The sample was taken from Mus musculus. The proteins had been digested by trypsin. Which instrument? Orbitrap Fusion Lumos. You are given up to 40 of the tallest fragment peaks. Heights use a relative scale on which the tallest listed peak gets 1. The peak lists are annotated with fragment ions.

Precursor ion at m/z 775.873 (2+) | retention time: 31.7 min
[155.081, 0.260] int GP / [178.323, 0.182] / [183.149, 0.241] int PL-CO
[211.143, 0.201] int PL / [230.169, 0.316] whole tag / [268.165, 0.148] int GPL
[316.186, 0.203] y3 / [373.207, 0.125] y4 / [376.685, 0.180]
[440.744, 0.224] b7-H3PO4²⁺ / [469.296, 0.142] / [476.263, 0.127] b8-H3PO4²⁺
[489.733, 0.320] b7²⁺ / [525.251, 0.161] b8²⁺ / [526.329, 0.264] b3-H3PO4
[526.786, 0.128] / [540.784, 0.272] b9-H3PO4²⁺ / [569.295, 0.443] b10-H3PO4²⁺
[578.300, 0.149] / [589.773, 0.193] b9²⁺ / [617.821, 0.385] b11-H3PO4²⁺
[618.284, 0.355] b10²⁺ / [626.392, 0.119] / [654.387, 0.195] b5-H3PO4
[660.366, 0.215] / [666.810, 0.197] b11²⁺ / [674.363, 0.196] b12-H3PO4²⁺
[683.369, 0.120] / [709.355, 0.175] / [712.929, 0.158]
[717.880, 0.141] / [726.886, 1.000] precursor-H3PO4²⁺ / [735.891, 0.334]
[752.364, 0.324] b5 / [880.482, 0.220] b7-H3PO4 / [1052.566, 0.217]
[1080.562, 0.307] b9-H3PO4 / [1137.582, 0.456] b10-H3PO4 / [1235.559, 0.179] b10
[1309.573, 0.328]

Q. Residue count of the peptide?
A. Residue count: 13.

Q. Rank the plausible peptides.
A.
1) [TMT6plex]-RAS[Phospho]GAPEAEGPLS (firm, 99%)